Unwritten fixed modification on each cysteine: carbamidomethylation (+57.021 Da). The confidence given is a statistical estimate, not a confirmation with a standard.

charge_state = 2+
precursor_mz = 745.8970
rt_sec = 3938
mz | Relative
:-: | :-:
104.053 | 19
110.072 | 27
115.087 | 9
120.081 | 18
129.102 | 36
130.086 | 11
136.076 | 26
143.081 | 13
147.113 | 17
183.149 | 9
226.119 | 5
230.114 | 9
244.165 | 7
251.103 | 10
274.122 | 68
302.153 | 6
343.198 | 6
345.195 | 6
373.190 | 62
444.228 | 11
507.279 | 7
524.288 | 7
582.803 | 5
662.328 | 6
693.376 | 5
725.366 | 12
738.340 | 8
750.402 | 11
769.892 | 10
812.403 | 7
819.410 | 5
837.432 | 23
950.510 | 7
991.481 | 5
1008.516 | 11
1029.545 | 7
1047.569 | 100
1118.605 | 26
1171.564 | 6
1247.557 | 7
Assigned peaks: 147.113 [y1 +K], 507.279 [y5], 693.376 [y7 +SV], 750.402 [y8 +G], 837.432 [y9 +S], 950.510 [y10 +I], 1047.569 [y11 +P], 524.288 [y11^2], 1118.605 [y12 +A], 143.081 [b1 +[+43.0058]-V], 274.122 [b2 +M], 373.190 [b3 +V], 444.228 [b4 +A], 129.102 [y1-18], 130.086 [y1-17], 115.087 [a1], 345.195 [a3], 302.153 [MVA internal], 104.053 [imm. M]
Candidate: [+43.0058]-VMVAPISGSVTTGTK 99%
Share of listed intensity explained: 68% | Protein match: Nucleosome-remodeling factor subunit BPTF (BPTF, Q12830) | Position in protein: 2075-2089 | Species: Homo sapiens

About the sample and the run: Sample source (organism): Homo sapiens. Experimental condition: strain: U2OS; treatment: untreated; time: 0 h; extract: His10-SUMO-2 conjugate purification (denaturing). Digested with trypsin. Fragmentation type: HCD.